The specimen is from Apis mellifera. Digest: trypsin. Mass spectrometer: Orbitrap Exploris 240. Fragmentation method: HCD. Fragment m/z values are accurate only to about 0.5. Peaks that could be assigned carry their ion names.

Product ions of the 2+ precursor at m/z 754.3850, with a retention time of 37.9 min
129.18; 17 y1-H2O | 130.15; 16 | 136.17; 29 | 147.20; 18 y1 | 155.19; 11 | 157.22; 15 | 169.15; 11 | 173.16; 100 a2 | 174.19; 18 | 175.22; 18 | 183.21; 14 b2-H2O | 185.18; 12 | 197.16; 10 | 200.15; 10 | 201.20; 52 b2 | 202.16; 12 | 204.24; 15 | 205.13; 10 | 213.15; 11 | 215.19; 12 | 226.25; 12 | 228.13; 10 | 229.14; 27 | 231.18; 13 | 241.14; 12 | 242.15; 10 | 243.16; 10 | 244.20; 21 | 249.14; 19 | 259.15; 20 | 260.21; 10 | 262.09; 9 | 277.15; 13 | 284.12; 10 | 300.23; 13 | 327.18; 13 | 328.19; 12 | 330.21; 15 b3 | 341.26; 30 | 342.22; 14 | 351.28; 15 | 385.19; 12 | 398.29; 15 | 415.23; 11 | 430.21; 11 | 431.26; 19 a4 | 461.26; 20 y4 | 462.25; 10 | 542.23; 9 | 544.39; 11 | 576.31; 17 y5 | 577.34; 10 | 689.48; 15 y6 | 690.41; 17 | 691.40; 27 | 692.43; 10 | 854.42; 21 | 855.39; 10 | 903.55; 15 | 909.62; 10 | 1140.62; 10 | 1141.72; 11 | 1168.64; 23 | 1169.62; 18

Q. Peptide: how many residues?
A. The peptide is 13 residues long.

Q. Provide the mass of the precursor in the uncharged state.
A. In daltons, 1506.755, from (m/z − 1.00728) × 2.

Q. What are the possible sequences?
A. SIEEFNVLDSNIK
Confidence: 99%
Lower-ranked matches: nothing close

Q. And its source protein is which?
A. Uncharacterized protein LOC725122 isoform X1 (LOC725122, A0A7M7G267), residues 474 to 486.

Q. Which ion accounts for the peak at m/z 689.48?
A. m/z 689.48 = y6; the last 6 residues (LDSNIK), charge 1+.